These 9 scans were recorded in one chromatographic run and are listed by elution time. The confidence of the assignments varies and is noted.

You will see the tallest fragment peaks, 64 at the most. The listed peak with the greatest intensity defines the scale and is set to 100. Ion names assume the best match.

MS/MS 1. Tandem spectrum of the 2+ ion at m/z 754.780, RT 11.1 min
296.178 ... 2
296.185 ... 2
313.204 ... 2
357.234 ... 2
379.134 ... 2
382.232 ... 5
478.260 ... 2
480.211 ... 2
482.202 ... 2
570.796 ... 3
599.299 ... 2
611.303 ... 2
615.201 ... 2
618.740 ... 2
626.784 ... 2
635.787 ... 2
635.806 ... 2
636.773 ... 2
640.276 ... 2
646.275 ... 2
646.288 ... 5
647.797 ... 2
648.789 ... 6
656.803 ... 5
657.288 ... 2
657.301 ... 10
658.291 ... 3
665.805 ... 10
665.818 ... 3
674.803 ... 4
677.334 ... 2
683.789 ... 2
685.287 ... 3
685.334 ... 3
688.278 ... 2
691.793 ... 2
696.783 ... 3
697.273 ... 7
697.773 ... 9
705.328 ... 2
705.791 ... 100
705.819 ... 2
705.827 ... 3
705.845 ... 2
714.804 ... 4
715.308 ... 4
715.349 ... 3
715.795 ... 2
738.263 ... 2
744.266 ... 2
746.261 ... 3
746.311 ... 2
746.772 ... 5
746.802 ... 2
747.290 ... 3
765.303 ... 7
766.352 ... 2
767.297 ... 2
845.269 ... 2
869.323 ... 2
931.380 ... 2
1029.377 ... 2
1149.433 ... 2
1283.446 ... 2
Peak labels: b(2)-NH3 at 296.185, b(2) at 313.204, b(3)-H3PO4 at 382.232, b(3) at 480.211, b(8)-H2O 2+ at 615.201, b(9)-H3PO4 2+ at 618.740, b(5)-H3PO4 at 646.288, precursor-H3PO4 2+ at 705.791, b(5) at 744.266, precursor-NH3 2+ at 746.261, y(5)-H2O at 747.290, y(5) at 765.303, y(7)-H3PO4 at 931.380, b(8)-H3PO4 at 1149.433
Call: RRS(+79.97)PS(+79.97)PY(+79.97)YSR 30% / RRS(+79.97)PS(+79.97)PYY(+79.97)SR 15%
The peaks do not settle the modification site.

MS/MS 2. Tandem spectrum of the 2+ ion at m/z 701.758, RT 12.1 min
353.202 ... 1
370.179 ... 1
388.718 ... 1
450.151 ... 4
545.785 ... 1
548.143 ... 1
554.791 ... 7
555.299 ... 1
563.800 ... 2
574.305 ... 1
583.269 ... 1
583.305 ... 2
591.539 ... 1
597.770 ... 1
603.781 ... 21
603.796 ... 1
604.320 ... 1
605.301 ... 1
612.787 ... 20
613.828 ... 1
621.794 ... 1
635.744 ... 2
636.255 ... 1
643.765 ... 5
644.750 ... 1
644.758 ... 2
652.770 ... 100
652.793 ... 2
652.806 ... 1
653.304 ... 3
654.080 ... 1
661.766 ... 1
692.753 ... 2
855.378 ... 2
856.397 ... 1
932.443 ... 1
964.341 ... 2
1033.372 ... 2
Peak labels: b(4)-H3PO4 at 450.151, precursor-H3PO4 2+ at 652.770, precursor-H2O 2+ at 692.753, y(6) at 855.378, b(7) at 964.341, b(8)-H3PO4 at 1033.372
Call: S(+79.97)RGS(+79.97)PRYS(+79.97)PR 40% / S(+79.97)RGS(+79.97)PRY(+79.97)SPR 5% / S(+79.97)RGSPRY(+79.97)S(+79.97)PR 5% / SRGS(+79.97)PRY(+79.97)S(+79.97)PR 5%
The peaks do not settle the modification site.

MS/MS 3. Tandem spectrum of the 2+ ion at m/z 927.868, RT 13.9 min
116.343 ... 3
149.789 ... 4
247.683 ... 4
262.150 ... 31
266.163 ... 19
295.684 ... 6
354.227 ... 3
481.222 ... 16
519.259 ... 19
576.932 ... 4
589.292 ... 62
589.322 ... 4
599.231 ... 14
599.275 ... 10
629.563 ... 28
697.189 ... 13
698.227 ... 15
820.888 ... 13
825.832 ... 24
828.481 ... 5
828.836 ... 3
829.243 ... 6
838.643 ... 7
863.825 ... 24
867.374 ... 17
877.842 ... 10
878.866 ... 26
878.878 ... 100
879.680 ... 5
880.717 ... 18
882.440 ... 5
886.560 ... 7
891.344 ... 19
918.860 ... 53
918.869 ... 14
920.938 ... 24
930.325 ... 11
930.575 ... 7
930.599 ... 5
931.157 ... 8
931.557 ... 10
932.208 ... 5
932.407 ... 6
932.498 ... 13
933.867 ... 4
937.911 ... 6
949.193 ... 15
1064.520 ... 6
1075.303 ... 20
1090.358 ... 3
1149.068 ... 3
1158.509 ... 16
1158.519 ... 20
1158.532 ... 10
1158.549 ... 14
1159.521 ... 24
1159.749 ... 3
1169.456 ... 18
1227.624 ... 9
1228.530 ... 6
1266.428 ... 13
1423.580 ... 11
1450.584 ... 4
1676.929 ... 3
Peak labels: none
Call: unidentified

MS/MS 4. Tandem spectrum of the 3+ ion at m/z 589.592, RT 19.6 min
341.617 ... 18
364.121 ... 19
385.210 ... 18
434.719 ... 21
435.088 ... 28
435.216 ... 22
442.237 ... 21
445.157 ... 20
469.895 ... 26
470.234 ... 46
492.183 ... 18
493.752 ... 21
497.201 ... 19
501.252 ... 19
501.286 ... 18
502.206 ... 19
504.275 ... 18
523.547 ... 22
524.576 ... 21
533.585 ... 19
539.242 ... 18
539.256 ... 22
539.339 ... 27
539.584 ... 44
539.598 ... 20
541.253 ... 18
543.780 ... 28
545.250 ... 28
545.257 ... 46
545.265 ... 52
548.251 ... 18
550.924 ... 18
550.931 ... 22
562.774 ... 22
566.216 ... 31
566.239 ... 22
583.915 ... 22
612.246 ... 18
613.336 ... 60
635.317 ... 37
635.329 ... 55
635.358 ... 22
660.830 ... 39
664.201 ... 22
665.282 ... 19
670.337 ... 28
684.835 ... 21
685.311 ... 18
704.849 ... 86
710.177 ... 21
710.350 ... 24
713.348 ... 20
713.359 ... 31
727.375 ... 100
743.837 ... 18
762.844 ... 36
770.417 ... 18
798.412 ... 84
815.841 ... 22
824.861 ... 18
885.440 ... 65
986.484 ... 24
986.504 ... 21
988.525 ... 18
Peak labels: int PSVT at 385.210, y(8)-NH3 2+ at 434.719, y(9) 2+ at 493.752, b(5)-H3PO4 at 497.201, precursor-NH3 3+ at 583.915, y(5) at 613.336, y(12) 2+ at 635.329, b(6)-H2O at 664.201, y(6)-NH3 at 710.350, y(14)-H3PO4 2+ at 713.348, y(6) at 727.375, y(7) at 798.412, y(8) at 885.440, y(9) at 986.484
Call: ENSS(+79.97)PSVTSANLDHTK 80% / ENS(+79.97)SPSVTSANLDHTK 15%
The peaks do not settle the modification site.

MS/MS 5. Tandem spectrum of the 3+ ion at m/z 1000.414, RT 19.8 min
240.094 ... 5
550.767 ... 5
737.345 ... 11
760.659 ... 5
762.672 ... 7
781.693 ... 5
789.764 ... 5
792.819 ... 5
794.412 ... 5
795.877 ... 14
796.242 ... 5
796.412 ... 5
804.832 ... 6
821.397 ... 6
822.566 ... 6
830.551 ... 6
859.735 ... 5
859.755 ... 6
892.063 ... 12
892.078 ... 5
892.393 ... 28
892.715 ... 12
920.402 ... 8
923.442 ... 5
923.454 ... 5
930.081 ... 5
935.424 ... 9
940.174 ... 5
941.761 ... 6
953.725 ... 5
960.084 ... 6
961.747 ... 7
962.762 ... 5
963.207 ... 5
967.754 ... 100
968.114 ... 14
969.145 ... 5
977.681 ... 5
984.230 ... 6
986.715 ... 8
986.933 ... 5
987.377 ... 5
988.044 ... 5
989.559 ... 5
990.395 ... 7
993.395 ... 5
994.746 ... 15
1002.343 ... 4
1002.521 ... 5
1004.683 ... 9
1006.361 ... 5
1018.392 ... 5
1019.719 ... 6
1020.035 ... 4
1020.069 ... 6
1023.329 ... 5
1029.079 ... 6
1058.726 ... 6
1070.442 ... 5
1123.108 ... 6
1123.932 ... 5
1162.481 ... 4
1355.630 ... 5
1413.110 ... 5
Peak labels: y(5) at 737.345, y(13) 2+ at 795.877, y(7) at 923.442, precursor-H3PO4 3+ at 967.754, precursor-NH3 3+ at 994.746, y(19) 2+ at 1162.481
Call: S(+79.97)GTPPRQGS(+79.97)ITS(+79.97)PQANEQSVT(+79.97)PQRR 15% / SGT(+79.97)PPRQGS(+79.97)ITS(+79.97)PQANEQSVT(+79.97)PQRR 10% / S(+79.97)GT(+79.97)PPRQGSITS(+79.97)PQANEQSVT(+79.97)PQRR 5%
The peaks do not settle the modification site.

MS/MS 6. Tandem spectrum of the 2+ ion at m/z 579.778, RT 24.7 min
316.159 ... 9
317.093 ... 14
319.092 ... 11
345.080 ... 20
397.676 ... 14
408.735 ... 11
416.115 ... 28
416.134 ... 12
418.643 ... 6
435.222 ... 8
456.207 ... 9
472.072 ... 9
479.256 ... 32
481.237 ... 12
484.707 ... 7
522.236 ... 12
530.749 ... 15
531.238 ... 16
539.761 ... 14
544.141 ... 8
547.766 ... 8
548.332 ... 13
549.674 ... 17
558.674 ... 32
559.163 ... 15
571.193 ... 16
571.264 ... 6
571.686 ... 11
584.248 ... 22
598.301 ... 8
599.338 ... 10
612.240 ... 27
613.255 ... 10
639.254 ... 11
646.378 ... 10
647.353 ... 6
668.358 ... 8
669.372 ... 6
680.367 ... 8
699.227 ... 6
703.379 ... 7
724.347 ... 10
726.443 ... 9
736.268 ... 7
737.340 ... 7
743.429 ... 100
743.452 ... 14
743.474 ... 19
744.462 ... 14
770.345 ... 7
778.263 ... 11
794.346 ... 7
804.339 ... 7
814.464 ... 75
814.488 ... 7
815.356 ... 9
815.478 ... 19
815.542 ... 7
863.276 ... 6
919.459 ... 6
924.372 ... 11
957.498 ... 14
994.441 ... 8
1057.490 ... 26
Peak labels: a(2) at 317.093, b(2) at 345.080, b(3) at 416.115, precursor-NH3 2+ at 571.264, a(5) at 584.248, b(5) at 612.240, y(6) at 646.378, y(7) at 743.429, b(7)-H2O at 794.346, y(8) at 814.464, b(9)-H2O at 994.441, y(9) at 1057.490
Call: TY(+79.97)APVISAEK 99%

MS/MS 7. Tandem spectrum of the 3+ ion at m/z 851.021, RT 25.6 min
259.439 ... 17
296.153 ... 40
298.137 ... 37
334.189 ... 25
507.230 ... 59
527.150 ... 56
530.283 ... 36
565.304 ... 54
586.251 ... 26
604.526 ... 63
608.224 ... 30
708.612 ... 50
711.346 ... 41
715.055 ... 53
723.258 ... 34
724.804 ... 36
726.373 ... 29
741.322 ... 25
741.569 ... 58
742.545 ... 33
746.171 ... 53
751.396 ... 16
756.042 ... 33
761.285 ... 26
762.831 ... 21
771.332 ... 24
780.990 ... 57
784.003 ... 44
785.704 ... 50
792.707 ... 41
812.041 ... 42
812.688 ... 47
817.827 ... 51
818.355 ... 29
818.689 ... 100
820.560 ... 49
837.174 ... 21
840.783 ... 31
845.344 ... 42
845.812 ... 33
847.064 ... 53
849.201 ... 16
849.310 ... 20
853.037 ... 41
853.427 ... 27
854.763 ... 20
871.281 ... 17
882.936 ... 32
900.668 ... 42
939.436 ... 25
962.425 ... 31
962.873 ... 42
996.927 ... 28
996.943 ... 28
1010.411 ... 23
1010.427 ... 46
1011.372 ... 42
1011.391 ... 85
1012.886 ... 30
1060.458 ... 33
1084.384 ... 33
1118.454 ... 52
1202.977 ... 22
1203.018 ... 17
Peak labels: b(3)-H2O at 298.137, b(5) at 530.283, b(13) 2+ at 771.332, precursor-H3PO4 3+ at 818.355, precursor-NH3 3+ at 845.344, b(16) 2+ at 962.425, y(15) 2+ at 962.873, b(17)-H3PO4 2+ at 996.927, y(8) at 1010.411, y(16) 2+ at 1011.391, y(18) 2+ at 1118.454, b(20) 2+ at 1202.977
Call: DSLITPHVS(+79.97)RSST(+79.97)PRES(+79.97)PC(+57.02)GK 25% / DSLITPHVSRS(+79.97)ST(+79.97)PRES(+79.97)PC(+57.02)GK 15% / DSLITPHVSRSS(+79.97)T(+79.97)PRES(+79.97)PC(+57.02)GK 15% / DSLITPHVS(+79.97)RS(+79.97)STPRES(+79.97)PC(+57.02)GK 10%
The peaks do not settle the modification site.

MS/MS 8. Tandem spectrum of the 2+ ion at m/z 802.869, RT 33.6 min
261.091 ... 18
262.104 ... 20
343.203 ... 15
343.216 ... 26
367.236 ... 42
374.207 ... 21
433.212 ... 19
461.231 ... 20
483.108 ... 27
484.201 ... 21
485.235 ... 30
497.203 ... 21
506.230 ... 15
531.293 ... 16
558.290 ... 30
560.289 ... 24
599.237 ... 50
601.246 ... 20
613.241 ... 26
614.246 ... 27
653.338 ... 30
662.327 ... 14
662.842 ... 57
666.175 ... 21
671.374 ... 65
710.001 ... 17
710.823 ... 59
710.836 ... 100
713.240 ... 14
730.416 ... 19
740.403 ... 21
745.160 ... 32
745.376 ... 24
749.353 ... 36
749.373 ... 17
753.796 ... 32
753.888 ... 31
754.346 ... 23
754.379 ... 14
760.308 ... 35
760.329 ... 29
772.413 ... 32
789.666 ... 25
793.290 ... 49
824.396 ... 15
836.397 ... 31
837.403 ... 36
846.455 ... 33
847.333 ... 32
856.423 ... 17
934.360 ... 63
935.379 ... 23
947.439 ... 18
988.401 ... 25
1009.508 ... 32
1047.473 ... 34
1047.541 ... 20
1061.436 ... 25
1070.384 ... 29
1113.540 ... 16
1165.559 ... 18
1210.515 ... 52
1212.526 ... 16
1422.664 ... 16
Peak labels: y(3) at 343.203, int PIY at 374.207, b(5) at 558.290, y(6)-H3PO4 at 662.327, b(6) at 671.374, y(12) 2+ at 710.823, b(7)-H2O at 740.403, y(7)-H3PO4 at 749.353, precursor-H3PO4 2+ at 753.888, y(13) 2+ at 754.346, y(6) at 760.308, y(8)-H3PO4 at 836.397, y(7) at 847.333, y(8) at 934.360, y(10) at 1210.515
Call: PSPIYISSYSS(+79.97)PAR 85% / PSPIYISSYS(+79.97)SPAR 5% / PSPIYISSY(+79.97)SSPAR 5%
The peaks do not settle the modification site.

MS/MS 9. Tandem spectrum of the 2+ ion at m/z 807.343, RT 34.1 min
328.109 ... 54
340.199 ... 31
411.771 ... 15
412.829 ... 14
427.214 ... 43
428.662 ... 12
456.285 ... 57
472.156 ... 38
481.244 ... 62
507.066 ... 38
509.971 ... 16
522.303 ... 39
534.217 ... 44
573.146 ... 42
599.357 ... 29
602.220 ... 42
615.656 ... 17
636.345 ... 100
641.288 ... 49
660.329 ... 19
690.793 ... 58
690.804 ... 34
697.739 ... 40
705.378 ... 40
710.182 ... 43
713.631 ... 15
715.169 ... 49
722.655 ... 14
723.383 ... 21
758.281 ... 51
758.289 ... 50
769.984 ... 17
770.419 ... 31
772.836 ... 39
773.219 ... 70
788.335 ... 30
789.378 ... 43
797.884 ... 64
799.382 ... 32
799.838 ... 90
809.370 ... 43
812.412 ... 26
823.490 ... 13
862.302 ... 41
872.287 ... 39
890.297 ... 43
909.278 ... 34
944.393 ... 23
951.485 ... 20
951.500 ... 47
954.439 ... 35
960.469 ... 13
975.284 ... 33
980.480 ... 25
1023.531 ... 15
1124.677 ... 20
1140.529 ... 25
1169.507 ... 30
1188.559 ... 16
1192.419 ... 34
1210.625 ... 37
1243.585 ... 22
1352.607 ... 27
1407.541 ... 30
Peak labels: y(4) at 522.303, b(4)-H2O at 573.146, y(5) at 636.345, y(11) 2+ at 690.793, y(6) at 723.383, b(6)-H2O at 773.219, a(7) at 862.302, b(7)-H2O at 872.287, b(7) at 890.297, y(8) at 951.485, b(10) at 1192.419
Call: TMDY(+79.97)AEVSNTFVR picked at isotope +1 60%

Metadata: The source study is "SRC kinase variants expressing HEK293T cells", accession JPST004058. In terms of species, the sample is from Homo sapiens. Recorded for this sample: strain: HEK293T; material: cell lysate; extract: TiO2 phosphopeptide enrichment. The protease here was trypsin.